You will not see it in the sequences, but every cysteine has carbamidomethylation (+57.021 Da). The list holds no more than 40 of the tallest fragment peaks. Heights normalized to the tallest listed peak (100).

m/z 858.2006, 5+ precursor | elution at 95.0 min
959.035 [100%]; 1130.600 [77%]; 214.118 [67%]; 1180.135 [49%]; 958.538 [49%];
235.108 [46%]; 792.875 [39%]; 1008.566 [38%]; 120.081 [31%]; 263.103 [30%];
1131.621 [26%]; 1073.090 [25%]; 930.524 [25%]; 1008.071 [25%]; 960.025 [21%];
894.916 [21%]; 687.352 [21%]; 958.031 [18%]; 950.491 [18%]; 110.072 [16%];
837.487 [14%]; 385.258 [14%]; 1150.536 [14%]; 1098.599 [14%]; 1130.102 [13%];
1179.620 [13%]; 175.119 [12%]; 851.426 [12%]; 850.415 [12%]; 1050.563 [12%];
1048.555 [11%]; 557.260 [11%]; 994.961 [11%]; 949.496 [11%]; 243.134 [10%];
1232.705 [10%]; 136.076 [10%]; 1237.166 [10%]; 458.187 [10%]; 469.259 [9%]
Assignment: DFLEELEESRGVMEHLEQQAQGFPEEFRDSPDVTHR 0.60; alternatively anything else 0.40
Fragment ions: 110.072 (imm(H)) | 120.081 (imm(F)) | 175.119 (y1) | 235.108 (a2) | 263.103 (b2) | 792.875 (y13++) | 894.916 (y15++) | 1150.536 (b19++)

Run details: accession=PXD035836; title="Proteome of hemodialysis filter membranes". The sample was taken from Homo sapiens. The proteins underwent trypsin digestion. How were the ions fragmented? By HCD.